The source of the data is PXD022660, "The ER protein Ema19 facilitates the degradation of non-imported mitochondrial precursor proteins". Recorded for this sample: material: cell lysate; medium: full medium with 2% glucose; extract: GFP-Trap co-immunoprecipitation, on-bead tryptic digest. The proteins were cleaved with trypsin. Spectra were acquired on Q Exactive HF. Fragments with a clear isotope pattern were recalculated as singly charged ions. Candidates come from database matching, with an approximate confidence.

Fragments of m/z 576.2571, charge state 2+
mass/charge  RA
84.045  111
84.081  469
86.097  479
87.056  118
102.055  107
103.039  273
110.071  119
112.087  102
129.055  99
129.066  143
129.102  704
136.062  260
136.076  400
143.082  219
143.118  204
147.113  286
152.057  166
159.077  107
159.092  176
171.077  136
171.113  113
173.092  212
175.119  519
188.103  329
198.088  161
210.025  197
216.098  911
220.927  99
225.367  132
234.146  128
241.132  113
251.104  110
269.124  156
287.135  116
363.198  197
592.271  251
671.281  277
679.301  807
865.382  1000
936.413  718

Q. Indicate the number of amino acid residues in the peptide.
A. It has 10 residues.

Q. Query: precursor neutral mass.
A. 1150.500 Da; that is (m/z − 1.00728) times 2.

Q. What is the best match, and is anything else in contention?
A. NTAWSNDTSR - almost certain, 99%

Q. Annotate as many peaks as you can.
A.
- 865.382: y7
- 216.098: b2
- 679.301: y6
- 936.413: y8
- 175.119: y1
- 188.103: a2
- 592.271: y5
- 173.092: internal TA
- 363.198: y3
- 159.092: Imm-W
- 198.088: b2-H2O
- 269.124: b3-H2O
- 87.056: a1
- 287.135: b3
- 112.087: Imm-R-NH3